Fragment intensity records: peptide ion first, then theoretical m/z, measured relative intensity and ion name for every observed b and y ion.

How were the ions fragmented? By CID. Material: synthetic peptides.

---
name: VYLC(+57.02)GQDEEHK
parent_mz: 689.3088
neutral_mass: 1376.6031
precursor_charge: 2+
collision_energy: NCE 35
mzs: [263.139, 284.172, 329.146, 376.223, 393.175, 413.214, 501.701, 536.254, 542.257, 558.243, 593.275, 616.256, 639.775, 657.284, 721.334, 785.342, 836.361, 842.364, 965.403, 1002.395, 1094.446, 1115.479, 1231.505]
intensities: [316, 44, 13, 77, 45, 54, 132, 27, 161, 999, 48, 67, 502, 637, 63, 42, 122, 558, 37, 642, 51, 488, 106]
annotation: ["b2", "y2", "y5²⁺", "b3", "y6²⁺", "y3", "y8²⁺", "b4", "y4", "y9²⁺", "b5", "b10²⁺", "y10²⁺", "y5", "b6", "y6", "b7", "y7", "b8", "y8", "b9", "y9", "b10"]

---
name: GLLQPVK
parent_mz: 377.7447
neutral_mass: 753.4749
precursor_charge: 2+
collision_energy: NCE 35
mzs: [147.113, 171.113, 236.150, 246.181, 284.197, 292.692, 343.234, 349.234, 412.255, 471.293, 509.308, 584.377, 608.377, 697.461]
intensities: [105, 270, 1, 6, 155, 250, 280, 16, 122, 270, 7, 999, 247, 1]
annotation: ["y1", "b2", "y4²⁺", "y2", "b3", "y5²⁺", "y3", "y6²⁺", "b4", "y4", "b5", "y5", "b6", "y6"]

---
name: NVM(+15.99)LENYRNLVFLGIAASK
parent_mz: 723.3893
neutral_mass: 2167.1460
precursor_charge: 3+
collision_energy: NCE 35
mzs: [214.119, 234.145, 245.155, 305.182, 330.208, 361.154, 376.219, 403.742, 453.276, 474.238, 489.303, 509.818, 518.748, 546.325, 566.840, 575.769, 603.281, 632.311, 644.890, 659.409, 681.845, 717.324, 726.422, 755.380, 783.444, 806.477, 840.432, 847.965, 880.387, 896.974, 904.507, 905.545, 1011.527, 1018.630, 1027.559, 1036.488, 1132.672, 1150.531, 1263.615, 1362.683, 1509.752, 1565.880, 1622.836]
intensities: [25, 37, 8, 67, 8, 60, 51, 43, 21, 49, 131, 16, 59, 701, 18, 145, 78, 999, 76, 334, 956, 53, 5, 435, 135, 974, 218, 230, 46, 114, 310, 458, 137, 33, 8, 45, 45, 30, 24, 22, 3, 3, 2]
annotation: ["b2", "y2", "y5²⁺", "y3", "y7²⁺", "b3", "y4", "y8²⁺", "y9²⁺", "b4", "y5", "y10²⁺", "b8²⁺", "y6", "y11²⁺", "b9²⁺", "b5", "b10²⁺", "y12²⁺", "y7", "b11²⁺", "b6", "y13²⁺", "b12²⁺", "y14²⁺", "y8", "b14²⁺", "y15²⁺", "b7", "b15²⁺", "y16²⁺", "y9", "b18²⁺", "y10", "y18²⁺", "b8", "y11", "b9", "b10", "b11", "b12", "y14", "b13"]

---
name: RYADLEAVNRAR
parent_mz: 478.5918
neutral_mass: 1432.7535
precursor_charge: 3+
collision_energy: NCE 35
mzs: [175.119, 196.108, 201.632, 246.156, 258.654, 308.188, 310.164, 320.172, 343.706, 374.685, 391.209, 402.257, 408.228, 410.203, 464.770, 506.236, 516.300, 522.283, 557.802, 594.810, 615.369, 619.320, 630.328, 639.333, 686.406, 748.362, 815.448, 819.400, 918.468, 928.532, 1032.511, 1043.559, 1114.596]
intensities: [77, 1, 14, 35, 13, 23, 5, 8, 729, 14, 24, 13, 32, 37, 999, 640, 36, 29, 99, 103, 15, 123, 146, 231, 21, 266, 3, 75, 11, 2, 5, 1, 1]
annotation: ["y1", "b3²⁺", "y3²⁺", "y2", "y4²⁺", "y5²⁺", "b5²⁺", "b2", "y6²⁺", "b6²⁺", "b3", "y3", "y7²⁺", "b7²⁺", "y8²⁺", "b4", "y4", "y9²⁺", "y10²⁺", "b10²⁺", "y5", "b5", "b11²⁺", "y11²⁺", "y6", "b6", "y7", "b7", "b8", "y8", "b9", "y9", "y10"]

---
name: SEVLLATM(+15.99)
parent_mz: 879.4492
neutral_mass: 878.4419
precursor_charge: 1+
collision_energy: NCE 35
mzs: [267.101, 316.150, 338.138, 429.234, 451.222, 542.318, 564.306, 613.356, 663.375, 714.403, 792.417]
intensities: [51, 118, 97, 191, 271, 546, 215, 999, 147, 892, 2]
annotation: ["y2", "b3", "y3", "b4", "y4", "b5", "y5", "b6", "y6", "b7", "y7"]

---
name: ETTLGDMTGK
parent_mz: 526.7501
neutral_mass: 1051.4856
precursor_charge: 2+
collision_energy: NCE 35
mzs: [204.134, 231.098, 276.128, 304.639, 305.182, 332.145, 361.181, 411.705, 436.222, 445.229, 462.229, 502.251, 551.249, 608.271, 617.278, 721.355, 748.318, 822.403, 849.366, 906.387, 923.450]
intensities: [73, 23, 6, 3, 86, 16, 9, 113, 140, 43, 7, 11, 126, 999, 7, 131, 4, 113, 11, 29, 4]
annotation: ["y2", "b2", "y5²⁺", "y6²⁺", "y3", "b3", "y7²⁺", "y8²⁺", "y4", "b4", "y9²⁺", "b5", "y5", "y6", "b6", "y7", "b7", "y8", "b8", "b9", "y9"]

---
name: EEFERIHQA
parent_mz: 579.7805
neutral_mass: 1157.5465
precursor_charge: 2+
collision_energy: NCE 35
mzs: [218.114, 259.092, 312.682, 355.172, 377.204, 406.161, 450.738, 468.257, 471.227, 515.259, 535.203, 535.257, 624.358, 691.305, 753.400, 804.389, 900.469, 941.448, 1029.511, 1069.506]
intensities: [125, 47, 5, 181, 14, 45, 256, 50, 196, 115, 999, 999, 102, 61, 62, 195, 150, 550, 1, 5]
annotation: ["y2", "b2", "y5²⁺", "y3", "y6²⁺", "b3", "y7²⁺", "y4", "b7²⁺", "y8²⁺", "b4", "b8²⁺", "y5", "b5", "y6", "b6", "y7", "b7", "y8", "b8"]